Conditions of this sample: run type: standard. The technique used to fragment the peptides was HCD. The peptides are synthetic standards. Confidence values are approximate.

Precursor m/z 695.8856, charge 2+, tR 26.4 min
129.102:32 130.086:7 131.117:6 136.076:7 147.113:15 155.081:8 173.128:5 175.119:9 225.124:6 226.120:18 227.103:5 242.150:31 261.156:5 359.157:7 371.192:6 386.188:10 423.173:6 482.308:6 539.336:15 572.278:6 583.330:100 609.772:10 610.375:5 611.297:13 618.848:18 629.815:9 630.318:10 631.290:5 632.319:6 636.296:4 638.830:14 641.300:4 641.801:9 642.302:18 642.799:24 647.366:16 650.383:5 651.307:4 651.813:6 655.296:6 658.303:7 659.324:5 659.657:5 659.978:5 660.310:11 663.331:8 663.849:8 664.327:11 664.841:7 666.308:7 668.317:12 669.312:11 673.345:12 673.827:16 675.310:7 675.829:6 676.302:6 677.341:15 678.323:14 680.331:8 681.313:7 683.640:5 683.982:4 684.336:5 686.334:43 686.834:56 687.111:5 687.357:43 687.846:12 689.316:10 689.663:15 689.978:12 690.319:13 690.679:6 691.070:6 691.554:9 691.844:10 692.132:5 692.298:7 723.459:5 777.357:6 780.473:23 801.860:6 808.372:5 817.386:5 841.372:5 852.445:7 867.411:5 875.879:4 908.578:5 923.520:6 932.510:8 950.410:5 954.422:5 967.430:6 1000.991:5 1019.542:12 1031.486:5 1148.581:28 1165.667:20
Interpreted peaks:
- 175.119: y1 +R
- 482.308: y4 +PPL
- 539.336: y5 +G
- 610.375: y6 +A
- 723.459: y7 +L
- 780.473: y8 +G
- 908.578: y9 +K
- 1165.667: y11 +PC(+57.02)
- 583.330: y11++
- 618.848: y12++ +A
- 647.366: y13++ +G
- 155.081: b2 +PG
- 226.120: b3 +A
- 611.297: b6 +PC(+57.02)K
- 668.317: b7 +G
- 852.445: b9 +LA
- 242.150: GLA internal
- 386.188: PC(+57.02)K internal
Peptide: PGAPC(+57.02)KGLAGPPLR 99%
Modifications: carbamidomethylation on C5 | Measured neutral mass: 1389.757 Da